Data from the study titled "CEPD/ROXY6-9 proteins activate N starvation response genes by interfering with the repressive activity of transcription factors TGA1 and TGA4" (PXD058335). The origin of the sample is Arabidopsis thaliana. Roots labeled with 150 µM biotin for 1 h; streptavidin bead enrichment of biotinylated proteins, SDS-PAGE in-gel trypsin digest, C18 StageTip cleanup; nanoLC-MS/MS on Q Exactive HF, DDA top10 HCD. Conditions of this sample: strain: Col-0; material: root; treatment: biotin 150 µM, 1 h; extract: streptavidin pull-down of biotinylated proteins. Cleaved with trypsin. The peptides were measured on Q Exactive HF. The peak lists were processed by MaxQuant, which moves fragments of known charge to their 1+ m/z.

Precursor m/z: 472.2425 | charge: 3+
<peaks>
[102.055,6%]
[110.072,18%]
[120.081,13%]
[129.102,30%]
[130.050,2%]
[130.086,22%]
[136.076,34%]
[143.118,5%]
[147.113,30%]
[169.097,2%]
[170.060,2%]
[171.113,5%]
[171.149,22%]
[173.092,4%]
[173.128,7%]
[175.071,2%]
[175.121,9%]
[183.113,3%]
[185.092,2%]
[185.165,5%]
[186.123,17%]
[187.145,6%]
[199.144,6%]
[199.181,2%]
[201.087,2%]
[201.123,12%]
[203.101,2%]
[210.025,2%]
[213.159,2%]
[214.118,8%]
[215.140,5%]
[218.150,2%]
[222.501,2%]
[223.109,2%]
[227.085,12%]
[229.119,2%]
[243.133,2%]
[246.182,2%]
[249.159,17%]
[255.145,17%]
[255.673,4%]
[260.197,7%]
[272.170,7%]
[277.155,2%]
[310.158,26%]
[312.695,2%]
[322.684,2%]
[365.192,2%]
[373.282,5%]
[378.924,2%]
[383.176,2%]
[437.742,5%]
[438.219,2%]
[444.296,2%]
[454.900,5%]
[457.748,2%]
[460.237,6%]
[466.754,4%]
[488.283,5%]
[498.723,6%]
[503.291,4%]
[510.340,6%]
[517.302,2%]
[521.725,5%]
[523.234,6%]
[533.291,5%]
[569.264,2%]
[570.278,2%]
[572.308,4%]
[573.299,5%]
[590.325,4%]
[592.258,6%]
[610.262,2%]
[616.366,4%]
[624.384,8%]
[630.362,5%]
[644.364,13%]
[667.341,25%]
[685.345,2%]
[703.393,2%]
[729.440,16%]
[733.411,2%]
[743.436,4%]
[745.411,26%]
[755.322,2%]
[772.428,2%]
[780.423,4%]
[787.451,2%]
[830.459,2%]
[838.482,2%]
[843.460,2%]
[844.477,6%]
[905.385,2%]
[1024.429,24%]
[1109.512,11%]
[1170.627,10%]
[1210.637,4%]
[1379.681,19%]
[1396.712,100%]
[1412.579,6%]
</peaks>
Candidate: EK[+226.0776]GSYNHLIK 75%
Precursor neutral mass: 1413.706 Da
Fragment matches: 102.055: a1, 110.072: Imm-H, 129.102: y1-H2O, 130.086: y1-NH3, 136.076: Imm-Y, 147.113: y1, 187.145: y3(2+), 255.673: y4(2+), 260.197: y2, 312.695: y5(2+), 365.192: int. NHL, 373.282: y3, 437.742: y7(2+), 510.340: y4, 521.725: b7(2+), 523.234: b3-H2O, 569.264: b8-H2O(2+), 610.262: b4-H2O, 624.384: y5, 787.451: y6, 905.385: b6, 1024.429: b7-H2O